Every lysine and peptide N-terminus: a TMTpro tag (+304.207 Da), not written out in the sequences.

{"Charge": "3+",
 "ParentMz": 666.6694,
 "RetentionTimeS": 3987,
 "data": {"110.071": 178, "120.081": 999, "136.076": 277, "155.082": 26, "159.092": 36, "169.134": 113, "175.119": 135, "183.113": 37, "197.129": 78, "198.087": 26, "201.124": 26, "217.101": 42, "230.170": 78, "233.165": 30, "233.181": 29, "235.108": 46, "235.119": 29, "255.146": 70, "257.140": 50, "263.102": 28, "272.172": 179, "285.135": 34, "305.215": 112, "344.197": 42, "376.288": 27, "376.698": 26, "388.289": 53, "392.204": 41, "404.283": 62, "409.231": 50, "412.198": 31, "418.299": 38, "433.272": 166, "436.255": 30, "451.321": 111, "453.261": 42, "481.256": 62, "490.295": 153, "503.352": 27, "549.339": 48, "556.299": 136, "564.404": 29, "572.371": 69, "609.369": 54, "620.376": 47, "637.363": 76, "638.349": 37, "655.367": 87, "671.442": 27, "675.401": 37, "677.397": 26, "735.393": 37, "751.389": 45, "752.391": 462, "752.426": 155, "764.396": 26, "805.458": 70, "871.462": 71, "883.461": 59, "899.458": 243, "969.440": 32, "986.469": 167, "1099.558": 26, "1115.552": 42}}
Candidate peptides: {"QGFDFLCMPVFHPR": "99%"}
Intensity explained: 74%
Bonds covered: 13 of 13
Precursor neutral mass: 1996.986 Da
Peak labels: 175.119 (y1 +R) | 272.172 (y2 +P) | 409.231 (y3 +H) | 556.299 (y4 +F) | 655.367 (y5 +V) | 752.426 (y6 +P) | 883.461 (y7 +M) | 986.469 (y8 +C) | 1099.558 (y9 +L) | 433.272 (b1 +Q) | 490.295 (b2 +G) | 637.363 (b3 +F) | 752.391 (b4 +D) | 899.458 (b5 +F) | 1115.552 (b7 +LC) | 255.146 (y2-NH3) | 392.204 (y3-NH3) | 735.393 (y6-NH3) | 969.440 (y8-NH3) | 609.369 (a3) | 871.462 (a5) | 169.134 (int(PV-CO)) | 197.129 (int(PV)) | 217.101 (int(LC)) | 235.108 (int(FD-CO)) | 235.119 (int(HP)) | 257.140 (int(FH-CO)) | 263.102 (int(FD)) | 285.135 (int(FH)) | 344.197 (int(PVF)) | 481.256 (int(PVFH)) | 110.071 (H immonium) | 120.081 (F immonium) | 305.215 (tag ion)

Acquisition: Sample origin: Homo sapiens. The sample: strain: LNCaP; material: nuclear lysate. Proteins were digested with trypsin. Note that the data were acquired on Orbitrap Exploris 480 with HCD fragmentation.